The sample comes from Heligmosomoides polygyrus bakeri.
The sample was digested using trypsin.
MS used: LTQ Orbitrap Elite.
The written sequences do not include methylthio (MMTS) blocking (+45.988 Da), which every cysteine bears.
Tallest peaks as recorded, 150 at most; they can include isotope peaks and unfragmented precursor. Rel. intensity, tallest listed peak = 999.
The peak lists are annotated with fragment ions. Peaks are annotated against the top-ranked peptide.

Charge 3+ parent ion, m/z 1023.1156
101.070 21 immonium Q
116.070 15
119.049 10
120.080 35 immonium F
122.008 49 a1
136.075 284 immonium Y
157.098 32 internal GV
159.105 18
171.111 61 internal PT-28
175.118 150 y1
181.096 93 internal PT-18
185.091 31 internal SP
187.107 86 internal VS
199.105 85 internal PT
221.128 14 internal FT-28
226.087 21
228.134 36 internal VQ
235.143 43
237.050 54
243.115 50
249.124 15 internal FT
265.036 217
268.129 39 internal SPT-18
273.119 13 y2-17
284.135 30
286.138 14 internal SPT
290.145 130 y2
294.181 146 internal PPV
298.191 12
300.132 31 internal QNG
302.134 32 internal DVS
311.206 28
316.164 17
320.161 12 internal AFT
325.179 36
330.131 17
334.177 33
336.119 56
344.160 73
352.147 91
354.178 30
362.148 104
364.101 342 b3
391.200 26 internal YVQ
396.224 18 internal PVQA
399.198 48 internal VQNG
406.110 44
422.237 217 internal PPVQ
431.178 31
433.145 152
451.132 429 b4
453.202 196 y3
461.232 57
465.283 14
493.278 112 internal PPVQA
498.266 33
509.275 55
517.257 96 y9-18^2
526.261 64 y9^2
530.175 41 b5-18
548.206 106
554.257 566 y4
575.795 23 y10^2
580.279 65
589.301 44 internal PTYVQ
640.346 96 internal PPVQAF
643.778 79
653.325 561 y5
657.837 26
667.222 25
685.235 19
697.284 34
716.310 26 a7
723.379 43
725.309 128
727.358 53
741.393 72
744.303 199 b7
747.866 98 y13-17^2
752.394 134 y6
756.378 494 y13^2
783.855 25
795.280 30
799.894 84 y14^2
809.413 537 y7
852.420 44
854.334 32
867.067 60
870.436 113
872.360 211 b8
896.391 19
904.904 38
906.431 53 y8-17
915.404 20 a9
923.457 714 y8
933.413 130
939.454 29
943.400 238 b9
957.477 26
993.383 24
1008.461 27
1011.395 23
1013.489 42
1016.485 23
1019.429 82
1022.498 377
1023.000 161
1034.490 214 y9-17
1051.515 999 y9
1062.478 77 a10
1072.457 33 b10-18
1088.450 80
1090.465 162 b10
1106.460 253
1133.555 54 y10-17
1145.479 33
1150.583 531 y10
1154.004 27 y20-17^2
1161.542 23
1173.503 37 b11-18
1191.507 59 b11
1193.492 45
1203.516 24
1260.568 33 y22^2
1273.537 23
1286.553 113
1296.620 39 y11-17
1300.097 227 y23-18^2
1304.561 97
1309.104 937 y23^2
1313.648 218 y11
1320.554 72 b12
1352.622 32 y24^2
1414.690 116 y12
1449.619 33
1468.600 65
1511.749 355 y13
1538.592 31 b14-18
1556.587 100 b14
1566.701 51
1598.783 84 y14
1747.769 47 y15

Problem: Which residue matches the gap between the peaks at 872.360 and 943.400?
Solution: The two peaks differ by 71.040; this matches alanine (A), residue mass 71.037.

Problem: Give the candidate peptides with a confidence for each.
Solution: CDVSPPVQAFTECSPTYVQNGVVTYDR (99%)

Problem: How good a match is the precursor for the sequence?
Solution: Calculation gives m/z 1023.1150, hence an error of +0.6 ppm.